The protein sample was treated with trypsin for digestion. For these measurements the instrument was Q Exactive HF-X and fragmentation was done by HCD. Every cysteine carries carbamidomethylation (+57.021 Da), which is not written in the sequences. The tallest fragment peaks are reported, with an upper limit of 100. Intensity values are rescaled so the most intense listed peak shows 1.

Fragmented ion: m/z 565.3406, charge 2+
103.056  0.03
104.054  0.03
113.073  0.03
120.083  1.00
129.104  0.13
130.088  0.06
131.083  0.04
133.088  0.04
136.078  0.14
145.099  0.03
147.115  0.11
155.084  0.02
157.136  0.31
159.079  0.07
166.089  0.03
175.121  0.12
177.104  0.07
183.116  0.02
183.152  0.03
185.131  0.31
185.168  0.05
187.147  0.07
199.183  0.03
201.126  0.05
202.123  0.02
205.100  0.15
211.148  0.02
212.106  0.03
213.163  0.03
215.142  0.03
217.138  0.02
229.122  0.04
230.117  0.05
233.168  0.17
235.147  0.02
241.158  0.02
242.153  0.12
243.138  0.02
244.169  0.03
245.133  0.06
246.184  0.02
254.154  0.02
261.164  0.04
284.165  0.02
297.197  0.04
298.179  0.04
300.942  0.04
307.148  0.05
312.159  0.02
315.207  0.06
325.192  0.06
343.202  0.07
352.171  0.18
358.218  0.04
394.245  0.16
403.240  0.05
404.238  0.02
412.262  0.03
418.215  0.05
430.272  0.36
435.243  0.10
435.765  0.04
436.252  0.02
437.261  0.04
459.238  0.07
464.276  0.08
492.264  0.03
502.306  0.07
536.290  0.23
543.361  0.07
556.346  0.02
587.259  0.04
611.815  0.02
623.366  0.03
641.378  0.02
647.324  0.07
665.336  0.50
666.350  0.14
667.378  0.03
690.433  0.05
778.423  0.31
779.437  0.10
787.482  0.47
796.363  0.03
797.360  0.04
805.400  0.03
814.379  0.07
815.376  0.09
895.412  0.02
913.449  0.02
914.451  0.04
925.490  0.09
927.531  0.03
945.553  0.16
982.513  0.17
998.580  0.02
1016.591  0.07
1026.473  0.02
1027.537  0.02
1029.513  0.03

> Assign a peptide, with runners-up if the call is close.
LAGTPFLPSVK 0.99

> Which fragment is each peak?
120.083 imm. F | 787.482 y7 | 430.272 y4 | 157.136 a2 | 185.131 b2 | 233.168 internal FL-CO | 394.245 y7²⁺ | 945.553 y9 | 129.104 y1-H2O | 242.153 b3 | 147.115 y1 | 464.276 y9-H2O²⁺ | 543.361 y5 | 343.202 b4 | 1016.591 y10 | 159.079 internal GT | 245.133 internal PF | 130.088 y1-NH3 | 315.207 y3-H2O | 325.192 b4-H2O | 690.433 y6 | 230.117 internal AGT | 358.218 internal PFL | 298.179 internal LPS | 131.083 internal GT-CO | 261.164 internal FL | 435.765 y8-H2O²⁺ | 212.106 internal AGT-H2O | 183.152 internal LP-CO | 412.262 y4-H2O | 284.165 internal PSV | 246.184 y2 | 998.580 y10-H2O | 641.378 internal PFLPSV | 217.138 internal PF-CO | 211.148 internal LP | 436.252 y8-NH3²⁺
Probably co-isolated: FGFIETPYR/2 at m/z 565.30, with 175.121 y1 | 205.100 b2 | 352.171 b3 | 435.243 y3 | 536.290 y4 | 665.336 y5 | 778.423 y6 | 925.490 y7 | 982.513 y8